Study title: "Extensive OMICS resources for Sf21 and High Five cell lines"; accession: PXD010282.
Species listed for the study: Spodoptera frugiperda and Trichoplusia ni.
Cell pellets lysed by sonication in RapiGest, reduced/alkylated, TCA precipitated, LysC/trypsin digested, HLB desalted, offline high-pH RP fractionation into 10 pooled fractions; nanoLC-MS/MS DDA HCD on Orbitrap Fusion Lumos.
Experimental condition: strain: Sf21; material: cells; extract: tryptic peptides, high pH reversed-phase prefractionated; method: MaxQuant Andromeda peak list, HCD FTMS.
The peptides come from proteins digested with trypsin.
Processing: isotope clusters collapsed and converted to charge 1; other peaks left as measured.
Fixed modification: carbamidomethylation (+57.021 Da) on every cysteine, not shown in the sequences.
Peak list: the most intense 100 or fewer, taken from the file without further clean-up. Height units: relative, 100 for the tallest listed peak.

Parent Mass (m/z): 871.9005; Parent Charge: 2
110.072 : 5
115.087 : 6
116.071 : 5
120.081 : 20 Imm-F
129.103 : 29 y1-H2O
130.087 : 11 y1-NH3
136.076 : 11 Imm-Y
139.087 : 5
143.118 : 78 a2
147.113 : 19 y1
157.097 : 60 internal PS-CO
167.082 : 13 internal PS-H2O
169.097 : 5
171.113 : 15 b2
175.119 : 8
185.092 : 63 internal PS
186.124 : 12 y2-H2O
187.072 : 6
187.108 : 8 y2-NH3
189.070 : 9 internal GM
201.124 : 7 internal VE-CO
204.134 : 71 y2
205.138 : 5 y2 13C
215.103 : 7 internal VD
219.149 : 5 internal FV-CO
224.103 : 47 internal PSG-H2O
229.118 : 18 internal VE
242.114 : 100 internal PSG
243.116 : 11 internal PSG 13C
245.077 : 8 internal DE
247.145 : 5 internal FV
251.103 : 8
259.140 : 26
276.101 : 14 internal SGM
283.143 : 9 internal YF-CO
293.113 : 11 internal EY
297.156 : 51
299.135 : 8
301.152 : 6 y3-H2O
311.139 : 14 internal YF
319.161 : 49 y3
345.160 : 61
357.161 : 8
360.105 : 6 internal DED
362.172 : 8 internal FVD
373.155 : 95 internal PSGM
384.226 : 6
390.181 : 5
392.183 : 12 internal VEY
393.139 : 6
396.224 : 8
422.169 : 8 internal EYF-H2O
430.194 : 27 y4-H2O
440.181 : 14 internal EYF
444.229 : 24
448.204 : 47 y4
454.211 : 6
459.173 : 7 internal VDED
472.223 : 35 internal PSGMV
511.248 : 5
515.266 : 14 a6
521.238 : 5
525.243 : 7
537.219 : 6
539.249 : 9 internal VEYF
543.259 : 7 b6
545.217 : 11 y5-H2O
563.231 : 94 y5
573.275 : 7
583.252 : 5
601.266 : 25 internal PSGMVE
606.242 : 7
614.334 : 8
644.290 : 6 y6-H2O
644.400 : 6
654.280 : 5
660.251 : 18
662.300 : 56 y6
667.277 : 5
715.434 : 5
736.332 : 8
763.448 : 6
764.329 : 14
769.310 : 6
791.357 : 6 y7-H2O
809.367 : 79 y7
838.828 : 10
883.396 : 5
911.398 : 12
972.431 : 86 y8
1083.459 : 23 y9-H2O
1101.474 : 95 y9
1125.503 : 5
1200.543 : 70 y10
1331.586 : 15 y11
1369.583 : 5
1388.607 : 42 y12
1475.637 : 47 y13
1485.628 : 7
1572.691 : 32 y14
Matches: {"GLPSGMVEYFVDEDGK": "firm"}
Error: -0.3 ppm; Matched intensity: 80%; Backbone bonds with an ion: 14 of 15; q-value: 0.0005; Source protein: Uncharacterized protein LOC118269236 isoform X1 (LOC118269236, A0A9R0E8B2); Observed mass: 1741.786 Da